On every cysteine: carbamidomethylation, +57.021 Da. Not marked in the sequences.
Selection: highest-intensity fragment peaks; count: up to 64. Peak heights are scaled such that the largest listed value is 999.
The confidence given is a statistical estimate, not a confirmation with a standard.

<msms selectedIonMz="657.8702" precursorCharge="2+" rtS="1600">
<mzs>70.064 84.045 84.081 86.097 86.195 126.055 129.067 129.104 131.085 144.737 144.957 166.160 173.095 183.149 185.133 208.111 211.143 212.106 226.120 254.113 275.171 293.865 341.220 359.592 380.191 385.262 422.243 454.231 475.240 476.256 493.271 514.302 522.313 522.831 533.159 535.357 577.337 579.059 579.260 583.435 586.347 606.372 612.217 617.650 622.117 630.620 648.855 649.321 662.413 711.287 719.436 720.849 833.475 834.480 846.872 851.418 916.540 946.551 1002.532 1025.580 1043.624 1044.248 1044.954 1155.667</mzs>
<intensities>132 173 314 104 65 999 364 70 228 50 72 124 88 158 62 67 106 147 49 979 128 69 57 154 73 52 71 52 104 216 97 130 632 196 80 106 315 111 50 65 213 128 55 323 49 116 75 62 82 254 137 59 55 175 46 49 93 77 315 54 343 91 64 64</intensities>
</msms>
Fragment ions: y2 +QK at 275.171, y3 +F at 422.243, y4 +A at 493.271, y5 +L at 606.372, y6 +L at 719.436, y7 +N at 833.475, y9 +PL at 1043.624, y9++ at 522.313, y10++ +Q at 586.347, y1-H2O at 129.104, y4-NH3 at 476.256, b2-H2O at 254.113, int. LNL at 341.220, immonium P at 70.064, immonium Q-NH3 at 84.045, immonium K-NH3 at 84.081, immonium L/I at 86.097
Proposed peptide: (ac)-TQPLNLLAFQK [highly likely, 90%]
Modifications: acetylation on the N-terminus | Monoisotopic mass: 1313.7343 Da | Precursor mass error: -6.5 ppm | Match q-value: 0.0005 | From protein: Pyruvate kinase (PKM, A0A3Q2I196) | Protein positions: 2-12 | Organism: Equus caballus | Measured neutral mass: 1313.726 Da

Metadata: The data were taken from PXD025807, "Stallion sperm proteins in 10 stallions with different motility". Taxonomy: Equus caballus. Recorded for this sample: material: spermatozoa; method: reversed-phase UHPLC, positive ESI, Q-TOF, auto MS/MS, label-free. Digestion enzyme: trypsin. Fragmentation mode: CID.